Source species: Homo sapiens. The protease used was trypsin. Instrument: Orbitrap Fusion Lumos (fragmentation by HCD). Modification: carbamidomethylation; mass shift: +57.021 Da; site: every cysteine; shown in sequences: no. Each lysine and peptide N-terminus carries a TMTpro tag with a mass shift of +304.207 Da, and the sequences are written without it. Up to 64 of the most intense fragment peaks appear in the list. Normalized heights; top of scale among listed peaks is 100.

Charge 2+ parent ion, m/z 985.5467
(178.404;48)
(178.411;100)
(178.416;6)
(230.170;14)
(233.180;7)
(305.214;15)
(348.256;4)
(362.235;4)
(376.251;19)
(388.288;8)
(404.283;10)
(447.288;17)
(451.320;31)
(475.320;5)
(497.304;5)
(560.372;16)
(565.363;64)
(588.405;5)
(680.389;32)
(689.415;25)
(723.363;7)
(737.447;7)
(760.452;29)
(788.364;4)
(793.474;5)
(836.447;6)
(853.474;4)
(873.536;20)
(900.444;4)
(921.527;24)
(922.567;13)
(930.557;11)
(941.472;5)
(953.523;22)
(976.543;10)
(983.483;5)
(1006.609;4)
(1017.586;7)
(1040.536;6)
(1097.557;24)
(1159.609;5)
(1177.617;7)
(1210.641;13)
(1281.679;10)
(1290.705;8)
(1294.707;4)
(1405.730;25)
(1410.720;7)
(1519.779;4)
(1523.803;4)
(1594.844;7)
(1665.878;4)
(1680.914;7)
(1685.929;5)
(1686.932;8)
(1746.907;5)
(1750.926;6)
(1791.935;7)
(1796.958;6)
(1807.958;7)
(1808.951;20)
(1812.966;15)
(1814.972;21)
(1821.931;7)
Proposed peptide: AALEALGSCLN(deam)NK
Assignment confidence: 99%
Lower-ranked matches: nothing close
Modified residues: deamidation on N11
Molecular formula: C72[13C]14H146N18[15N]4O27S
Precursor error: -0.6 ppm
Intensity explained: 49%
Bond coverage: 12 of 12
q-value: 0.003
From protein: Serine hydroxymethyltransferase, mitochondrial (SHMT2, P34897)
Residues: 83-95
Organism: Homo sapiens
Residues the ladder does not order: none
Marked peaks: 305.21: intact tag, 348.26: a(1)+, 376.25: b(1)+, 447.29: b(2)+, 451.32: y(1)+, 560.37: b(3)+, 565.36: y(2)+, 680.39: y(3)+, 689.42: b(4)+, 760.45: b(5)+, 793.47: y(4)+, 873.54: b(6)+, 930.56: b(7)+, 976.54: parent-H2O++, 1017.59: b(8)+, 1040.54: y(6)+, 1097.56: y(7)+, 1159.61: b(9)-H2O+, 1177.62: b(9)+, 1210.64: y(8)+, 1281.68: y(9)+, 1290.71: b(10)+, 1405.73: b(11)+, 1410.72: y(10)+, 1519.78: b(12)+, 1523.80: y(11)+, 1594.84: y(12)+